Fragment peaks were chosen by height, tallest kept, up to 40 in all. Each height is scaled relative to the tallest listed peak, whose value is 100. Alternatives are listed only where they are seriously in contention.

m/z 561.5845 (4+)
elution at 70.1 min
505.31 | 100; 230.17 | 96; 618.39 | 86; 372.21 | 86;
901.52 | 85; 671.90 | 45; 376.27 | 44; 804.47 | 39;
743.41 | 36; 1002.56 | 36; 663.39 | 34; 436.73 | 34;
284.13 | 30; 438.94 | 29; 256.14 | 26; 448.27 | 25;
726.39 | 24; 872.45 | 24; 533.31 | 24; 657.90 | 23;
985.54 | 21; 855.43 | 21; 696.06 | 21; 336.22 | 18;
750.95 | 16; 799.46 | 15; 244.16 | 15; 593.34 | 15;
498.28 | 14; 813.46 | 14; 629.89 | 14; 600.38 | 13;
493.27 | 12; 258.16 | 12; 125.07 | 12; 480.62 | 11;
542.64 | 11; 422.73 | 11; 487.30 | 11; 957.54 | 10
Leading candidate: [TMT6plex]-RELDELK[TMT6plex]PWIEK[TMT6plex]
Reliability: 99%
Other candidates: none close
Modified residues: a TMT 6/10/11-plex tag on the N-terminus, a TMT 6/10/11-plex tag on K7 and a TMT 6/10/11-plex tag on K12; Calculated mass: 2242.3294 Da; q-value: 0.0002; Taxon: Mus musculus; Neutral mass: 2242.309 Da; Stretches of unproven order: R1-E2, L3-D4
Peak identities: 376.27 y1, 505.31 y2, 618.39 y3, 804.47 y4, 901.52 y5, 629.89 y6^2+, 750.95 y8^2+, 258.16 b2^2+, 743.41 b4, 372.21 b4^2+, 872.45 b5, 436.73 b5^2+, 985.54 b6, 493.27 b6^2+, 671.90 b7^2+, 448.27 b7^3+, 480.62 b8^3+, 813.46 b9^2+, 542.64 b9^3+, 487.30 y2-H2O, 600.38 y3-H2O, 799.46 y9-H2O^2+, 498.28 b2-NH3, 726.39 b4-NH3, 855.43 b5-NH3, 663.39 b7-NH3^2+, 957.54 a6, 256.14 internal PW-CO, 284.13 internal PW, 230.17 tag ion

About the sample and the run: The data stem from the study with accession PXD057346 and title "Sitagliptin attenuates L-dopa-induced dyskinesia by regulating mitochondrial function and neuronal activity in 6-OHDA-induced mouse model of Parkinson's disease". The sample derives from Mus musculus. The study tests whether sitagliptin, an antidiabetic drug, reduces L-dopa-induced dyskinesia in a mouse model of Parkinson's disease made by unilateral 6-OHDA lesion. Lesioned mice received L-dopa with vehicle or with sitagliptin for 11 days, and striatal proteomes were compared by TMT 11-plex labelling with high-pH fractionation. Experimental condition: run type: fraction series; material: striatum; mixed conditions: vehicle + L-dopa and sitagliptin + L-dopa; fraction: fraction 07. Digestion protease: trypsin. Spectra were acquired by HCD fragmentation; the instrument was Orbitrap Exploris 240.